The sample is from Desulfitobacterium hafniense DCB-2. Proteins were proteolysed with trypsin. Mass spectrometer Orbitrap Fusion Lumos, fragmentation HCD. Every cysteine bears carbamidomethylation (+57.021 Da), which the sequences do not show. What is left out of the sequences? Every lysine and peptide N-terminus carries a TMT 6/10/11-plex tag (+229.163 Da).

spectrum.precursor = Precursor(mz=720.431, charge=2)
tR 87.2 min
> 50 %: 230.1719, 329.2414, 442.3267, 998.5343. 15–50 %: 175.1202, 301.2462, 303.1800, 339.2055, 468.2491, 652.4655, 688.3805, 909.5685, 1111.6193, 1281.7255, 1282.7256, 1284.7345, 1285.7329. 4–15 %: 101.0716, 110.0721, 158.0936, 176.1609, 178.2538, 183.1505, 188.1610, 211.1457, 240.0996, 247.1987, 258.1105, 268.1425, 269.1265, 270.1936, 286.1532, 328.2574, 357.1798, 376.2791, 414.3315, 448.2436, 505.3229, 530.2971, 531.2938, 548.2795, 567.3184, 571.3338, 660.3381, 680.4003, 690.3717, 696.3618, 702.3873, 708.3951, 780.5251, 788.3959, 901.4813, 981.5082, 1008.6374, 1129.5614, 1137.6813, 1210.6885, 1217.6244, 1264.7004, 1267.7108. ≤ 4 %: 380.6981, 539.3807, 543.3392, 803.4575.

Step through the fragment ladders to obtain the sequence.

Precursor m/z 720.431 at 2+ works out to 1438.847 Da neutral mass.

The y ladder begins at 19.018 (water plus a proton) and is read from the C-terminus:
y1 175.1202: +156.1024 = R
y2 303.1800: +128.0598 = Q
y4 531.2938: +228.1138 = a gap that fits D + L/I, or E + V (order open)
y5 660.3381: +129.0443 = E
y6 788.3959: +128.0578 = Q
y7 901.4813: +113.0854 = L/I
y8 998.5343: +97.0530 = P
y9 1111.6193: +113.0850 = L/I
Step from the final y ion to the whole peptide (MH+): 328.24 = V with the terminal +229.16

b-ion series, N-terminus onward, starting at 1.007 (a proton):
b1 329.2414: +328.2341 = V with the terminal +229.16
b2 442.3267: +113.0853 = L/I
b3 539.3807: +97.0540 = P
b4 652.4655: +113.0848 = L/I
b5 780.5251: +128.0596 = Q
b6 909.5685: +129.0434 = E
b7 1008.6374: +99.0689 = V
b8 1137.6813: +129.0439 = E
From the final b ion to the full peptide (MH+, water subtracted): 284.16 = a gap that fits Q + R (order open)

It matches VIPLQEVEQR, which is 1438.835 Da by calculation. Caveat: nothing in these steps tells L from I.

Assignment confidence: confident
What each peak is: 101.0716: Imm-Q; 158.0936: y1-NH3; 175.1202: y1; 183.1505: IP-CO internal; 211.1457: IP internal; 230.1719: whole tag; 240.0996: QE-H2O internal; 258.1105: QE internal; 286.1532: y2-NH3; 301.2462: a1; 303.1800: y2; 329.2414: b1; 339.2055: PLQ internal; 357.1798: QEV internal; 414.3315: a2; 442.3267: b2; 468.2491: PLQE internal; 531.2938: y4; 539.3807: b3; 567.3184: PLQEV internal; 652.4655: b4; 660.3381: y5; 696.3618: PLQEVE internal; 780.5251: b5; 788.3959: y6; 901.4813: y7; 909.5685: b6; 981.5082: y8-NH3; 998.5343: y8; 1008.6374: b7; 1111.6193: y9; 1137.6813: b8